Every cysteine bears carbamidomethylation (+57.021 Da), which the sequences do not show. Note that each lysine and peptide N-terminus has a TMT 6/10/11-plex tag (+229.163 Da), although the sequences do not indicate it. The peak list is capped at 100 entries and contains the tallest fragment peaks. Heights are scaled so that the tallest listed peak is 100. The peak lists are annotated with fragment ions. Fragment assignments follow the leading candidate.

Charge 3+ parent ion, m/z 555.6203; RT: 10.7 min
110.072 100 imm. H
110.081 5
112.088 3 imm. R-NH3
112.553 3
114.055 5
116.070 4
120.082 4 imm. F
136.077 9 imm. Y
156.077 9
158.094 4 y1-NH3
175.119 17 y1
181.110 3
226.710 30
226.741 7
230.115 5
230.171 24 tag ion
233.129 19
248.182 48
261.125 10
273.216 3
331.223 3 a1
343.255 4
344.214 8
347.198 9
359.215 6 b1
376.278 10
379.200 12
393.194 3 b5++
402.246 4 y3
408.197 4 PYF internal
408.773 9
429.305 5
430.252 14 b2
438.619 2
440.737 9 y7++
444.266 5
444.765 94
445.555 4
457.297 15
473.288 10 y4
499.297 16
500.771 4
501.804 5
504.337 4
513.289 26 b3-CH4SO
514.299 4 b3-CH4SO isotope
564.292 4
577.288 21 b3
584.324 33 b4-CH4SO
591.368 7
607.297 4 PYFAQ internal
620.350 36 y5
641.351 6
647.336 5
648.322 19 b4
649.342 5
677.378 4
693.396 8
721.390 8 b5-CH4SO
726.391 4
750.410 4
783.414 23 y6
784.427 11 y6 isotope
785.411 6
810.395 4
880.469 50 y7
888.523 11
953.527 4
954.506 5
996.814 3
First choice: EAM[Oxidation]AHPYFAQVR, 90%
Modified residues: oxidation on M3; Molecular formula: C72[13C]4H114N19[15N]O20S; Calculated mass: 1663.8344 Da; Error: +2.8 ppm; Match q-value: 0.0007; Order taken from the database: Q10-V11

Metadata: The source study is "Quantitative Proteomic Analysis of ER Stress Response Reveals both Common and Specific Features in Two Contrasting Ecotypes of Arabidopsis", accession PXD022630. Sample origin: Arabidopsis thaliana. Recorded for this sample: material: whole seedlings. Protease used: trypsin. Peptides were fragmented with HCD and the spectra were recorded on Q Exactive.